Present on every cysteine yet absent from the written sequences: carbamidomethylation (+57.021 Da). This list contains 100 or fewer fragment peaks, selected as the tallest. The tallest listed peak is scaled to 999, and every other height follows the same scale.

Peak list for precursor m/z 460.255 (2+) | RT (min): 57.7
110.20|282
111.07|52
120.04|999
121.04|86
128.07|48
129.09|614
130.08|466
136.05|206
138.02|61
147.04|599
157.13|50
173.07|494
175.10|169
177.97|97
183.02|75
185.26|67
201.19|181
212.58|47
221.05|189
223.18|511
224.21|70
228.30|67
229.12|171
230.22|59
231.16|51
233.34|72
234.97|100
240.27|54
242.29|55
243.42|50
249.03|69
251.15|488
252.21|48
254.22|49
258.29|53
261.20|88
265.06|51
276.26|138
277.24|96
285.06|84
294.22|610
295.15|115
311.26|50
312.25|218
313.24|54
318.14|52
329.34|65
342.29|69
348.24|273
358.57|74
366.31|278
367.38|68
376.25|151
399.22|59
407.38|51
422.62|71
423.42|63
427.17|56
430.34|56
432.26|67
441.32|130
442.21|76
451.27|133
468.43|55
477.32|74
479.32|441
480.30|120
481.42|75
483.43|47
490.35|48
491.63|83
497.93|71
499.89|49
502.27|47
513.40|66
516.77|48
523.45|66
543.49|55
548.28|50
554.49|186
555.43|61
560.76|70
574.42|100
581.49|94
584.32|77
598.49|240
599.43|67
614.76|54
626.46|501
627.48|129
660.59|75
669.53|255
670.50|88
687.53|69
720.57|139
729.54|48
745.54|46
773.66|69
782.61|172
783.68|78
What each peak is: 147.04 = y1+ +K | 294.22 = y2+ +F | 441.32 = y3+ +F | 554.49 = y4+ +L | 669.53 = y5+ +D | 782.61 = y6+ +L | 251.15 = b2+ +HL | 366.31 = b3+ +D | 479.32 = b4+ +L | 626.46 = b5+ +F | 276.26 = y2-H2O+ | 233.34 = b2-H2O+ | 348.24 = b3-H2O+ | 223.18 = a2+ | 598.49 = a5+ | 451.27 = parent-H2O++ | 120.04 = F immonium | 367.38 = b3+ isotope | 480.30 = b4+ isotope | 555.43 = y4+ isotope | 627.48 = b5+ isotope | 670.50 = y5+ isotope | 783.68 = y6+ isotope
Hits:
1. HLDLFFK: 0.99
Modifications: none
Monoisotopic mass: 918.4963 Da
Share of listed intensity explained: 47%
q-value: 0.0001
Stretches of unproven order: none

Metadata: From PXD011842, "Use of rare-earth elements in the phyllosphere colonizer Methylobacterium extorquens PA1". The material is from Methylorubrum extorquens PA1. Experimental condition: strain: PA1; material: bacterial cells. The peptides come from proteins digested with trypsin. Recorded with HCD fragmentation (instrument: Orbitrap Fusion). MS2 resolution: low (0.5 m/z tolerance).